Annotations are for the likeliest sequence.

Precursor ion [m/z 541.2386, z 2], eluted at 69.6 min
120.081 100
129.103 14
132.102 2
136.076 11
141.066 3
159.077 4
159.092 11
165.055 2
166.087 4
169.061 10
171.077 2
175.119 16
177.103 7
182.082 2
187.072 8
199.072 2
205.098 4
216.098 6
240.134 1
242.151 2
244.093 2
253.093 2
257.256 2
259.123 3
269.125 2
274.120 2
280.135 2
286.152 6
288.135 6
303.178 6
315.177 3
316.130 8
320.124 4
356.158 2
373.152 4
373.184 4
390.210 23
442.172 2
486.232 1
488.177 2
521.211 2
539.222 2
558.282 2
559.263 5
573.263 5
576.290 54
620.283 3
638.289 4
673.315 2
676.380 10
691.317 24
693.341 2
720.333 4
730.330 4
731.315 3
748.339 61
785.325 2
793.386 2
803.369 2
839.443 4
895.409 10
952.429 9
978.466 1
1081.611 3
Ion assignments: 175.119: y1 +R; 303.178: y2 +Q; 390.210: y3 +S; 576.290: y4 +W; 691.317: y5 +D; 748.339: y6 +G; 895.409: y7 +F; 952.429: y8 +G; 187.072: b2 +EG; 286.152: y2-NH3; 373.184: y3-NH3; 558.282: y4-H2O; 559.263: y4-NH3; 280.135: y4-NH3 2+; 730.330: y6-H2O; 731.315: y6-NH3; 169.061: b2-H2O; 316.130: b3-H2O; 373.152: b4-H2O; 488.177: b5-H2O; 159.077: a2; 177.103: internal GF-CO; 205.098: internal GF; 216.098: internal SQ; 274.120: internal WS; 320.124: internal FGD; 120.081: imm. F; 159.092: imm. W
Peptide: EGFGDWSQR
How sure: high, 99%
Other contenders: none
Molecular formula: C47H64N14O16
Matched intensity: 78%
Backbone bonds with an ion: 8 of 8
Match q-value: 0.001
From protein: Lymphocyte-specific protein 1 (LSP1, P33241)
Residues: 79-87
Protein's organism: Homo sapiens
Order not fixed by the main ion series: none

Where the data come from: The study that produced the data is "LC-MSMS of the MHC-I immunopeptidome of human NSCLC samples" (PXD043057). This one is from Homo sapiens. Sample details: material: lung tumor tissue; clinical group: non-small cell lung carcinoma; extract: MHC class I immunoprecipitation (W6/32), eluted peptides. Digestion: none; peptides measured without protease treatment. The spectra were recorded on orbitrap.